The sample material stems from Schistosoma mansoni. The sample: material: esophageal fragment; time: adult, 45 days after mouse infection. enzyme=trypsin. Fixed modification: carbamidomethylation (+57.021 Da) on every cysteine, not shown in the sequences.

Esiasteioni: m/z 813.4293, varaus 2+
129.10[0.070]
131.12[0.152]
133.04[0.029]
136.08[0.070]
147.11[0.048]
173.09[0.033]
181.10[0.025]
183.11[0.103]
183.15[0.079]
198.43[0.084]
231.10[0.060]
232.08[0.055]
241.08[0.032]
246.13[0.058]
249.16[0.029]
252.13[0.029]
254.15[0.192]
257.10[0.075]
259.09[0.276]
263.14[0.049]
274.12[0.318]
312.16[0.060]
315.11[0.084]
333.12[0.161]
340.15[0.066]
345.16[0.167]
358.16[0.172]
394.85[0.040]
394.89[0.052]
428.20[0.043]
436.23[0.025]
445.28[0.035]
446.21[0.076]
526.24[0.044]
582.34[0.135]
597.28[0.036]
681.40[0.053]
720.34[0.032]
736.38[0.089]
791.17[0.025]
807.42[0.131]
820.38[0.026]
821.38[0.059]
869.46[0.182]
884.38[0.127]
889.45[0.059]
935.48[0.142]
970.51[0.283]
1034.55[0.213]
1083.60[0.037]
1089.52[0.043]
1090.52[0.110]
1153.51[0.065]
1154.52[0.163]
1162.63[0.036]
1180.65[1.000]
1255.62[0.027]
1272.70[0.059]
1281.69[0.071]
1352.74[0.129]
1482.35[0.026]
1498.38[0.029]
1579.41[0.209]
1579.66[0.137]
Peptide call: ICATPITGMVHAQVK [firm]
Monoisotopic mass: 1624.8429 Da
Neutral mass: 1624.844 Da
Peaks accounted for:
1180.65: y11+
274.12: b2+
970.51: y9+
869.46: y8+
345.16: b3+
333.12: internal CAT
582.34: y5+
1352.74: y13+
315.11: internal CAT-H2O
446.21: b4+
1281.69: y12+
129.10: y1-H2O+
246.13: a2+
232.08: internal CA
681.40: y6+
147.11: y1+
428.20: b4-H2O+
1083.60: y10+
1162.63: y11-H2O+
445.28: y4+
173.09: internal AT
133.04: imm(C(cam))
436.23: internal VHAQ